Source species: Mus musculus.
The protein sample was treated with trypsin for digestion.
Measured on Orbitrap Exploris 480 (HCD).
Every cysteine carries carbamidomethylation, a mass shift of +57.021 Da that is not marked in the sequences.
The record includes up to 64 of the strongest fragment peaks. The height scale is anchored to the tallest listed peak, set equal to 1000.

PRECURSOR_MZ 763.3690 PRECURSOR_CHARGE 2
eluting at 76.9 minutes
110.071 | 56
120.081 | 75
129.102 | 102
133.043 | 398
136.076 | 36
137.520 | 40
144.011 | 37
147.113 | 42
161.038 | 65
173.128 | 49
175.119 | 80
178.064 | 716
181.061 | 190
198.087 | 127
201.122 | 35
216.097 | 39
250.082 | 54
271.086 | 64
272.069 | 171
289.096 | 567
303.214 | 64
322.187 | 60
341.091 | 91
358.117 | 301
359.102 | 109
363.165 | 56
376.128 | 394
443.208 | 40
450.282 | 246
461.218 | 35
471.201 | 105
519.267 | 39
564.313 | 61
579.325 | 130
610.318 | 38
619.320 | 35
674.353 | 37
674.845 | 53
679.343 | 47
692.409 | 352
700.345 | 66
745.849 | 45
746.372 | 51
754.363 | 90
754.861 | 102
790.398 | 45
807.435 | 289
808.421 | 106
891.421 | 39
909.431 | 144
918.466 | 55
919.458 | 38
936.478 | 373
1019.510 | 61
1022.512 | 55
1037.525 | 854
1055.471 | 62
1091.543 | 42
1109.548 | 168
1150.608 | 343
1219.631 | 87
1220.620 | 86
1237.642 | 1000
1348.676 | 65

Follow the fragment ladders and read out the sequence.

The precursor ion (m/z 763.3690, charge 2+) has a neutral mass of 1524.723 Da.

y ions, from the C-terminus, starting at water plus a proton (19.018):
y1 147.113: +128.095 = K
y2 303.214: +156.101 = R
y3 450.282: +147.068 = F
y4 579.325: +129.043 = E
y5 692.409: +113.084 = L/I
y6 807.435: +115.026 = D
y7 936.478: +129.043 = E
y8 1037.525: +101.047 = T
y9 1150.608: +113.083 = L/I
y10 1237.642: +87.034 = S
The gap from the last y ion to the whole peptide (MH+) is 288.09, which corresponds to a mass that would fit C(+57.02) + Q

b ions: N-terminus first, starting mass one proton (1.007):
b2 289.096: +288.089 = a mass that would fit C(+57.02) + Q
b3 376.128: +87.032 = S

Reading, N- to C-terminus: (288.089 Da)SLTEDLEFRK (unresolved stretches are given as masses). L stands for leucine or isoleucine, which have the same mass.

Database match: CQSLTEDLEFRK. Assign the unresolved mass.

C[Carbamidomethyl]Q weighs 288.089, for the gap of 288.089.
Calculated mass 1524.724 Da; observed 1524.723 Da.

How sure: 99%
Assignments: 147.113 -> y1; 303.214 -> y2; 450.282 -> y3; 579.325 -> y4; 692.409 -> y5; 807.435 -> y6; 936.478 -> y7; 1037.525 -> y8; 519.267 -> y8^2+; 1150.608 -> y9; 1237.642 -> y10; 619.320 -> y10^2+; 289.096 -> b2; 376.128 -> b3; 129.102 -> y1-H2O; 918.466 -> y7-H2O; 919.458 -> y7-NH3; 1019.510 -> y8-H2O; 1219.631 -> y10-H2O; 1220.620 -> y10-NH3; 610.318 -> y10-H2O^2+; 1348.676 -> y11-NH3; 674.353 -> y11-H2O^2+; 674.845 -> y11-NH3^2+; 271.086 -> b2-H2O; 272.069 -> b2-NH3; 358.117 -> b3-H2O; 359.102 -> b3-NH3; 471.201 -> b4-H2O; 133.043 -> a1; 754.363 -> p-H2O^2+; 754.861 -> p-NH3^2+; 173.128 -> internal SL-CO; 198.087 -> internal QS-H2O; 201.122 -> internal SL; 216.097 -> internal QS; 120.081 -> imm F